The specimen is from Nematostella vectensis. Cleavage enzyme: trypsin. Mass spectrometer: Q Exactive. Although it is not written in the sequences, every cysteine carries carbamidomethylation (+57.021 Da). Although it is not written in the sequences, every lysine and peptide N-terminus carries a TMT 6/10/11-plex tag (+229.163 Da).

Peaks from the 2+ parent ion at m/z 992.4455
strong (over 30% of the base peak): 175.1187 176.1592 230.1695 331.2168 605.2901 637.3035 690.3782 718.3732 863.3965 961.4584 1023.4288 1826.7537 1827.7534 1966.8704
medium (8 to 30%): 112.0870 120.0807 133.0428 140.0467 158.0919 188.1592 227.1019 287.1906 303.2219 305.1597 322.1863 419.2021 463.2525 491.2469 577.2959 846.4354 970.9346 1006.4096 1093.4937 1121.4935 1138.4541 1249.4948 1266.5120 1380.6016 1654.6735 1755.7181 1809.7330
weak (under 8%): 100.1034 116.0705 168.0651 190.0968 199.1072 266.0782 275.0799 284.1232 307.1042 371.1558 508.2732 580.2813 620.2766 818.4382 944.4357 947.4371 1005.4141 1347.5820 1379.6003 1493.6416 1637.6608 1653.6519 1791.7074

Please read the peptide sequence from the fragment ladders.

The neutral mass of the precursor (m/z 992.4455, 2+) is 1982.876 Da.

Start at 19.018 (water plus a proton) and follow the y series from the C-terminus:
y1 175.1187: +156.1009 = R
y2 322.1863: +147.0676 = F
y 580.2813: +258.0950 = a mass that would fit E + E
y 637.3035: +57.0222 = G
y 863.3965: +226.0930 = a gap that could be E + P
y 1023.4288: +160.0323 = C(+57.02)
y 1138.4541: +115.0253 = D
y 1266.5120: +128.0579 = Q
y 1379.6003: +113.0883 = L/I
y 1493.6416: +114.0413 = N
From the last y ion to the whole peptide (MH+): 490.24 = a gap that could be C(+57.02) + T, or M(+15.99) + N, after taking off the terminal +229.16

For the b series, read from the N-terminus and start from a proton (1.007):
b1 331.2168: +330.2095 = T with the terminal +229.16
b2 491.2469: +160.0301 = C(+57.02)
b3 605.2901: +114.0432 = N
b4 718.3732: +113.0831 = L/I
b5 846.4354: +128.0622 = Q
b6 961.4584: +115.0230 = D
b7 1121.4935: +160.0351 = C(+57.02)
b9 1347.5820: +226.0885 = a gap that could be E + P

Combined: TCNLQDC<gap 226.0885>G<gap 258.0950>FR. These steps give only the mass of each gap. L = Leu or Ile.

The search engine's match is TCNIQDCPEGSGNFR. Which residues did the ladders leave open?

226.0885 = PE (calculated 226.095)
258.0950 = SGN (calculated 258.096)
Peptide mass: 1982.878 Da (calculated).

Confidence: 99%
Peak annotations: 112.0870 -> immonium R-NH3, 120.0807 -> immonium F, 133.0428 -> immonium C(cam), 158.0919 -> y1-NH3, 175.1187 -> y1, 199.1072 -> int PE-CO, 227.1019 -> int PE, 230.1695 -> cleaved tag, 275.0799 -> int CN, 284.1232 -> int PEG, 303.2219 -> a1, 305.1597 -> y2-NH3, 322.1863 -> y2, 331.2168 -> b1, 371.1558 -> int PEGS, 419.2021 -> y3-NH3, 463.2525 -> a2, 491.2469 -> b2, 577.2959 -> a3, 580.2813 -> y5, 605.2901 -> b3, 620.2766 -> y6-NH3, 637.3035 -> y6, 690.3782 -> a4, 718.3732 -> b4, 818.4382 -> a5, 846.4354 -> b5, 863.3965 -> y8, 944.4357 -> b6-NH3, 961.4584 -> b6, 1005.4141 -> y9-H2O, 1006.4096 -> y9-NH3, 1023.4288 -> y9, 1093.4937 -> a7, 1121.4935 -> b7, 1138.4541 -> y10, 1249.4948 -> y11-NH3, 1266.5120 -> y11, 1347.5820 -> b9, 1379.6003 -> y12, 1493.6416 -> y13